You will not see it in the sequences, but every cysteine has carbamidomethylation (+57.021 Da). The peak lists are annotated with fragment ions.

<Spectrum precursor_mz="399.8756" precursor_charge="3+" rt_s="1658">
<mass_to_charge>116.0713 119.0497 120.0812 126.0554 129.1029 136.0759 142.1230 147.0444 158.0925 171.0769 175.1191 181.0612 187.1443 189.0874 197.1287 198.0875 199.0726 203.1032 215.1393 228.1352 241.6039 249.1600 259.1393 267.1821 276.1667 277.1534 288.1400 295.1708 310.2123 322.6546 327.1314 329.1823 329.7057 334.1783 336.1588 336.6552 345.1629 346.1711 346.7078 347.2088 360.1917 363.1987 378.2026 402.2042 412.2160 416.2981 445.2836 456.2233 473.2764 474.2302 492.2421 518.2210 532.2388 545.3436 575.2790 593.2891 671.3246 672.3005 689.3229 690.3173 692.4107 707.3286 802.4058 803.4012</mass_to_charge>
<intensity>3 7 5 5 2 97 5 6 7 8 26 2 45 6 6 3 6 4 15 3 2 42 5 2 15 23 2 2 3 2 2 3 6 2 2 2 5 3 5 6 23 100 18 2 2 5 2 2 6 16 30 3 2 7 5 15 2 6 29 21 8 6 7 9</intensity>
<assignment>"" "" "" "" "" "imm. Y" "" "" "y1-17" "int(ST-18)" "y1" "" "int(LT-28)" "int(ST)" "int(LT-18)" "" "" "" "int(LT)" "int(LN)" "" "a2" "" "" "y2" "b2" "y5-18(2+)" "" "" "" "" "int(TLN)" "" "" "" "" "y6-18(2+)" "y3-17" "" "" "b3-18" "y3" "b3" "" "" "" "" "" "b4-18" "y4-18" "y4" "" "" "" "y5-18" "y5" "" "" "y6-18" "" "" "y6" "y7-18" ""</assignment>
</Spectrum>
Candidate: YLTLNTESTR (prob. 0.99)
Mods: none
Molecular formula: C51H84N14O19
Error: +1.0 ppm
Cleavages seen: 8 of 9
Taxon: Homo sapiens
Order not fixed by the main ion series: Y1-L2

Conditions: The sample material stems from Homo sapiens. Enzyme used for proteolysis: trypsin. Acquired with HCD fragmentation.